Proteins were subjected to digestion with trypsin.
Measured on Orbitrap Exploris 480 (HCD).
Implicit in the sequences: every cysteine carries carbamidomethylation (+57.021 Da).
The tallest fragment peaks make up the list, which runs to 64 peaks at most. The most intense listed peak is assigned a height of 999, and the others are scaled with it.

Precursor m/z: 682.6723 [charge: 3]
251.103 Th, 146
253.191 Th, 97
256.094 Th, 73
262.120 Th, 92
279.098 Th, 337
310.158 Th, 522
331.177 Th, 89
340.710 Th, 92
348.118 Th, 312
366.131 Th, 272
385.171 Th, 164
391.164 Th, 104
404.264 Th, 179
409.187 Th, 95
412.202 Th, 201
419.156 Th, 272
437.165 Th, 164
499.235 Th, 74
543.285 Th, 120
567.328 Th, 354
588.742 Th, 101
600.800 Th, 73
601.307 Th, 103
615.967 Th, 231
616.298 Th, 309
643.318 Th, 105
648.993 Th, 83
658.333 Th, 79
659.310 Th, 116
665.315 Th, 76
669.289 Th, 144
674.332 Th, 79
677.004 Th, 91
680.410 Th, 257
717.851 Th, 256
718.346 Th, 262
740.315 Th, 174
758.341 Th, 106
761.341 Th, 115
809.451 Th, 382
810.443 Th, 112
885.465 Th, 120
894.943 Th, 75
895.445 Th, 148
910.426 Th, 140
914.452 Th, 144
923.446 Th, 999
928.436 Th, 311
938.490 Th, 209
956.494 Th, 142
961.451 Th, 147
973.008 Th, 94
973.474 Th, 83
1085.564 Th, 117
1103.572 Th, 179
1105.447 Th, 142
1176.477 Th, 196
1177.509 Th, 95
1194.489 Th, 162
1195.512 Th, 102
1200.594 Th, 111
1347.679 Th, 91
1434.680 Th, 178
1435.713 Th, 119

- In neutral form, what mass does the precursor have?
  2044.995 Da, from (m/z − 1.00728) × 3.

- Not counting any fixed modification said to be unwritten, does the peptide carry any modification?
  Yes, this peptide carries biotinylation on K4.

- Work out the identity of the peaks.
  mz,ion
404.264,y3+ +TKR
567.328,y4+ +Y
680.410,y5+ +L
340.710,y5++
809.451,y6+ +E
938.490,y7+ +E
1085.564,y8+ +F
543.285,y8++
1200.594,y9+ +D
600.800,y9++
1347.679,y10+ +F
674.332,y10++
1434.680,y11+ +S
717.851,y11++
894.943,y12++ +K(+226.08)
923.446,y13++ +G
615.967,y13+++
648.993,y14+++ +V
961.451,b7+
914.452,y13-H2O++
677.004,prec-NH3+++
499.235,internal GK(+226.08)S
601.307,y9++ isotope
616.298,y13+++ isotope
718.346,y11++ isotope
895.445,y12++ isotope

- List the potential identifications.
  #1 TVGK(+226.08)SFDFEELYTKR: strong, 90%